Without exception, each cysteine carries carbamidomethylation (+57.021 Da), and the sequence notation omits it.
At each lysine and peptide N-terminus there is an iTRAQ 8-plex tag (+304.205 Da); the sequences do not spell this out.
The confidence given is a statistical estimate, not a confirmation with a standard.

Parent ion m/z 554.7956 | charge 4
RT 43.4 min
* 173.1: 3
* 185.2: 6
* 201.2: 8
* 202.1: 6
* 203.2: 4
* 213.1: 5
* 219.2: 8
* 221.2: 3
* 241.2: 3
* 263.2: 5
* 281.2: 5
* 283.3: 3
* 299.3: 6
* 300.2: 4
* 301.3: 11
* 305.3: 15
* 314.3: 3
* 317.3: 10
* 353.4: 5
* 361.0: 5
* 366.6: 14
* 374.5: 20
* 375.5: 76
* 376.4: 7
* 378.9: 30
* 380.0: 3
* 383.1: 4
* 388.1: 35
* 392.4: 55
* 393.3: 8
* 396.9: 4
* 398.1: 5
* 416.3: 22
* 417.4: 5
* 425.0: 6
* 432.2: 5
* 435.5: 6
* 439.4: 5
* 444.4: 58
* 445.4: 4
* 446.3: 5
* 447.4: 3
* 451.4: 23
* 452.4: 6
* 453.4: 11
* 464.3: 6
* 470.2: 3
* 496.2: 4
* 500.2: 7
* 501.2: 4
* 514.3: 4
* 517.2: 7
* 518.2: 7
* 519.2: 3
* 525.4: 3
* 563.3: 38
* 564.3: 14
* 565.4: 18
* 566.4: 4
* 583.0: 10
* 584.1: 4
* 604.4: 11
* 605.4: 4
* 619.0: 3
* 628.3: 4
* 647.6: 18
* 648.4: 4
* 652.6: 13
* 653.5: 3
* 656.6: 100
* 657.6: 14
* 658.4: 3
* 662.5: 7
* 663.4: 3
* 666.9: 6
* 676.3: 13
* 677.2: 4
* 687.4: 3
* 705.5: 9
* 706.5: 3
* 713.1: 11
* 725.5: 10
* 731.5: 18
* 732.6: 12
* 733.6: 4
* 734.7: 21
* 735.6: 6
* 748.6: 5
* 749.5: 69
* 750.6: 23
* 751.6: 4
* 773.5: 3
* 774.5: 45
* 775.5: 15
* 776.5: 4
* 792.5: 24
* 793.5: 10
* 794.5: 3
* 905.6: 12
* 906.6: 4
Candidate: SPDTSIFDSNVPSNK (prob. 0.99)
Modified residues: only the fixed ones
Theoretical neutral mass: 2215.1582 Da
Bond coverage: 11 of 14
Measured neutral mass: 2215.153 Da
Ions assigned: 656.6: y(9)^2, 375.5: y(4)^2, 749.5: y(4), 392.4: b(1), 792.5: b(5), 451.4: y(1), 750.6: y(4) isotope, 734.7: b(11)^2, 731.5: y(4)-18, 647.6: y(9)-18^2, 565.4: y(2), 652.6: y(3), 905.6: b(6), 604.4: b(3), 713.1: y(10)^2, 453.4: b(6)^2, 583.0: y(8)^2, 793.5: b(5) isotope, 725.5: b(11)-18^2, 705.5: b(4), 393.3: b(1) isotope, 452.4: y(1) isotope, 906.6: b(6) isotope, 566.4: y(2) isotope, 605.4: b(3) isotope, 706.5: b(4) isotope, 525.4: y(7)^2, 653.5: y(3) isotope

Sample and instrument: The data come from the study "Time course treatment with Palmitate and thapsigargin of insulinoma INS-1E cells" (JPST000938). The biological source of the sample is Rattus rattus. Proteolysis: trypsin. The mass spectrometer used was LTQ Orbitrap Velos, with CID as the fragmentation method. Low-resolution MS/MS; allow 0.5 m/z on fragment masses.